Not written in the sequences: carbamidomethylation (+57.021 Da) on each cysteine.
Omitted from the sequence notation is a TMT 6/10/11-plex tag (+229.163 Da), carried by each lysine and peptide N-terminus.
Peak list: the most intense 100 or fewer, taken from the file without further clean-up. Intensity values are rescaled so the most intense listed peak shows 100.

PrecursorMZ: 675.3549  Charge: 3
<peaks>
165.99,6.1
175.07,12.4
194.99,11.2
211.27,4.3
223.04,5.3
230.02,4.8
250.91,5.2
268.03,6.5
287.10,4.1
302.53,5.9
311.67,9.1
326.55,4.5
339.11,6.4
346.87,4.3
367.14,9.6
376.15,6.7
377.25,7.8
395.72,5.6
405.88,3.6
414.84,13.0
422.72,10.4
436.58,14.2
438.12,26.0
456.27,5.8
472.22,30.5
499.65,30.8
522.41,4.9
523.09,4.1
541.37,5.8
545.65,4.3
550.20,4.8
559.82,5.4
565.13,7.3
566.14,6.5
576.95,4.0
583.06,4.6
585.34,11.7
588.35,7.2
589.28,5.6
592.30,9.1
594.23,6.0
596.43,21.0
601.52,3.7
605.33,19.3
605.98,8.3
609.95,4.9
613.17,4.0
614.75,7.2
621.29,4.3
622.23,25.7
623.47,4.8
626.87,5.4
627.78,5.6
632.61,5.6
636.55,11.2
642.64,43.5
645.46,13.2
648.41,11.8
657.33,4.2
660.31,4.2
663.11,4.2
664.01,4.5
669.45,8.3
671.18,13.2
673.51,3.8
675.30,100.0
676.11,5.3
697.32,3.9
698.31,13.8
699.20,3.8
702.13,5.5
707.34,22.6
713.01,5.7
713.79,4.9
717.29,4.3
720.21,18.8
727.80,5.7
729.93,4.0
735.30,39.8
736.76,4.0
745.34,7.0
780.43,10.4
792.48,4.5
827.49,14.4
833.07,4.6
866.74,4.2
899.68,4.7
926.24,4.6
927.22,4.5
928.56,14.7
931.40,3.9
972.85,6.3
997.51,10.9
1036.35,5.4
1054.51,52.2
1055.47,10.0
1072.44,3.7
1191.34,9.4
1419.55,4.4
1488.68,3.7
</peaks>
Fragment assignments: 175.07 y1 +R, 472.22 y4 +PLS, 585.34 y5 +L, 698.31 y6 +L, 827.49 y7 +E, 928.56 y8 +T, 576.95 y10(2+) +GS(ph), 645.46 y11(2+) +H, 702.13 y12(2+) +L, 745.34 y13(2+) +S, 367.14 b1 +H, 438.12 b2 +A, 268.03 b3(2+) +P, 622.23 b4 +S, 311.67 b4(2+), 735.30 b5 +L, 664.01 b10(2+), 720.21 b11(2+) +L, 997.51 y9-H3PO4, 1054.51 y10-H3PO4, 596.43 y11-H3PO4(2+), 1488.68 y14-H3PO4, 780.43 y15-H3PO4(2+), 717.29 b5-H2O, 550.20 b9-H3PO4(2+), 614.75 b10-H3PO4(2+), 727.80 b12-H3PO4(2+), 833.07 b14-H3PO4(2+), 339.11 a1, 707.34 a5, 499.65 b8-H3PO4(2+) or y9-H3PO4(2+), 642.64 parent-H3PO4(3+), 669.45 parent-H2O(3+), 699.20 y6 iso1, 1055.47 y10-H3PO4 iso1
Top hit: HAPSLHGS(ph)TELLPLSR
Probability correct: 90%
Close rivals: HAPSLHGST(ph)ELLPLSR 5%
Positional isomers that this scan does not fully resolve.
Mods: phosphorylation on S8 | Mass error: -1.3 ppm | Share of listed intensity explained: 51% | Cleavages seen: 12 of 15 | Protein: Rab GTPase-binding effector protein 2 (RABEP2, Q9H5N1) | Protein positions: 186-201 | Organism: Homo sapiens | Observed mass: 2023.043 Da

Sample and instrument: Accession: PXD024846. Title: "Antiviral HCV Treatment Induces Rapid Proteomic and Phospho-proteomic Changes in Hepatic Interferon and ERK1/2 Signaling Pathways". Origin (species): Homo sapiens. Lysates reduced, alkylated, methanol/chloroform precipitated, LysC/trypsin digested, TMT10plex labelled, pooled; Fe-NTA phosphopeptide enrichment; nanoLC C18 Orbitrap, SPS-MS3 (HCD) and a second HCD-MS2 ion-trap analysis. Recorded for this sample: material: liver biopsy; clinical group: chronic hepatitis C virus infection; treatment: before and after direct-acting antiviral therapy mixed in TMT plex. The peptides were measured on Orbitrap Fusion. Low-resolution MS/MS; allow 0.5 m/z on fragment masses.